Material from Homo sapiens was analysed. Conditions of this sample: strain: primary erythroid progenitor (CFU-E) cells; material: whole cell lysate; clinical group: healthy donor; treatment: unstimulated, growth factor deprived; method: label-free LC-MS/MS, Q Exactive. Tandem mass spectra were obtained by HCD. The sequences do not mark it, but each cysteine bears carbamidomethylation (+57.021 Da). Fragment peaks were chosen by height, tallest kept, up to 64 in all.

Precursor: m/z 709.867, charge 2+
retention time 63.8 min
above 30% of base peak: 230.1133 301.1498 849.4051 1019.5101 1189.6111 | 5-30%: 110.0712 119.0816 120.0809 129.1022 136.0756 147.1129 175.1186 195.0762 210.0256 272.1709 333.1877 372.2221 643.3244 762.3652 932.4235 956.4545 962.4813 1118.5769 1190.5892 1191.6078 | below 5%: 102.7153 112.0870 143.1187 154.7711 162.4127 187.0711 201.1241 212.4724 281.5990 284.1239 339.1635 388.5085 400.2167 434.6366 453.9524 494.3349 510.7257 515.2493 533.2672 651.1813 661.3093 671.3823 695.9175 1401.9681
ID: TQAVGLSTQAEGTR
Assignment confidence: very strong
Alternative assignments: none
Modified residues: none
Monoisotopic mass: 1417.7161 Da
Matched intensity: 67%
Source protein: Nucleoporin NUP188 (NUP188, Q5SRE5)
Position in protein: 1632-1645
Protein's organism: Homo sapiens
Measured neutral mass: 1417.719 Da
What each peak is: 175.1186 [y1 +R], 333.1877 [y3 +GT], 533.2672 [y5 +AE], 762.3652 [y7 +TQ], 849.4051 [y8 +S], 962.4813 [y9 +L], 1019.5101 [y10 +G], 1118.5769 [y11 +V], 1189.6111 [y12 +A], 230.1133 [b2 +TQ], 301.1498 [b3 +A], 400.2167 [b4 +V], 284.1239 [b3-17], 372.2221 [a4], 187.0711 [internal EG], 201.1241 [internal LS], 112.0870 [R-17 immonium]